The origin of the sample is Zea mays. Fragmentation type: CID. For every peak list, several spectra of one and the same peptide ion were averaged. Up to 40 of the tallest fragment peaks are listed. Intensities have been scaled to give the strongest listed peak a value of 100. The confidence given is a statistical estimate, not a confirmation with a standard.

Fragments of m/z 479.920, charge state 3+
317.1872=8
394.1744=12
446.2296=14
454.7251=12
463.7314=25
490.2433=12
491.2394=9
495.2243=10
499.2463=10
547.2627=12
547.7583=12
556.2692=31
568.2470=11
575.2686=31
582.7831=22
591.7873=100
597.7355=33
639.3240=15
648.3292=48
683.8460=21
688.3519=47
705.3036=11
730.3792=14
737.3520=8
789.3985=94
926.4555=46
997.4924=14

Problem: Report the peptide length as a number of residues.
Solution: Residues: 14.

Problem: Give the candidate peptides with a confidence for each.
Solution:
- AAIANAHTLEEAAR, probability 99%

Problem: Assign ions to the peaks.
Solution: 317.1872 -> y3, 394.1744 -> int. ANAH, 446.2296 -> y4, 454.7251 -> y8-H2O(2+), 463.7314 -> y8(2+), 490.2433 -> y9-H2O(2+), 499.2463 -> y9(2+), 547.2627 -> y10-H2O(2+), 547.7583 -> y10-NH3(2+), 556.2692 -> y10(2+), 575.2686 -> y5, 582.7831 -> y11-H2O(2+), 591.7873 -> y11(2+), 639.3240 -> y12-H2O(2+), 648.3292 -> y12(2+), 683.8460 -> y13(2+), 688.3519 -> y6, 789.3985 -> y7, 926.4555 -> y8, 997.4924 -> y9